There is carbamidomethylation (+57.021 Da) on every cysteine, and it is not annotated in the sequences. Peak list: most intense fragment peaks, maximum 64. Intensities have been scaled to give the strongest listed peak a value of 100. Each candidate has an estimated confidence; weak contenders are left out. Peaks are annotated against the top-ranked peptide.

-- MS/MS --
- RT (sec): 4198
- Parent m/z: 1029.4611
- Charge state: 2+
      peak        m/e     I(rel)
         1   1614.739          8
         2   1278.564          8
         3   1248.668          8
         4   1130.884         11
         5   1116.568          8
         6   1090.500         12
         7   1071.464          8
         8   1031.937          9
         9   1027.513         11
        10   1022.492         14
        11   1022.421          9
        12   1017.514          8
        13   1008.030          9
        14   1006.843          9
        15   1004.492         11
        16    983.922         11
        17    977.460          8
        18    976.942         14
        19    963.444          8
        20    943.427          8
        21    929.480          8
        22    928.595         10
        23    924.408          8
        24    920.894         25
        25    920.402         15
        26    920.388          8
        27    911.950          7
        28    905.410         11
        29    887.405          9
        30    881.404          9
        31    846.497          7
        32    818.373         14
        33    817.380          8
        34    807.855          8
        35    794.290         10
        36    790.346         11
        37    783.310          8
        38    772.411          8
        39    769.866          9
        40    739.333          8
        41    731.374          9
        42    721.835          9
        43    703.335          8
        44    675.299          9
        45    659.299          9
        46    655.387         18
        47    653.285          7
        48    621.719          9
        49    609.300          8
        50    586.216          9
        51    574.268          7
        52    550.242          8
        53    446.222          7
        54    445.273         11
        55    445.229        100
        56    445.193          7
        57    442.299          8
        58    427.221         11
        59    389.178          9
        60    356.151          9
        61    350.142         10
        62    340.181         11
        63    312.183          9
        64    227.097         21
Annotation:
y4: 445.229
y5: 574.268
b8: 905.410
b9: 1004.492
b16++: 920.402
b17++: 976.942
y4-H2O: 427.221
y7-H2O: 790.346
b8-H2O: 887.405
Call: FFDHSGTLVMDAYEPEIS
P(correct): 0.90
Alternatives: none found
Calculated monoisotopic mass: 2056.9088 Da
Precursor error: -0.6 ppm
From protein: Signal peptidase complex subunit 2 (SPCS2, Q15005)
Protein positions: 196-213
Observed mass: 2056.908 Da
Peptide ends: one end was not made by the enzyme

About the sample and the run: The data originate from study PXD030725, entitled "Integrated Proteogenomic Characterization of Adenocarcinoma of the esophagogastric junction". Species sampled: Homo sapiens. Recorded for this sample: material: esophagogastric junction tissue. Enzyme: trypsin. Recorded on autoflex.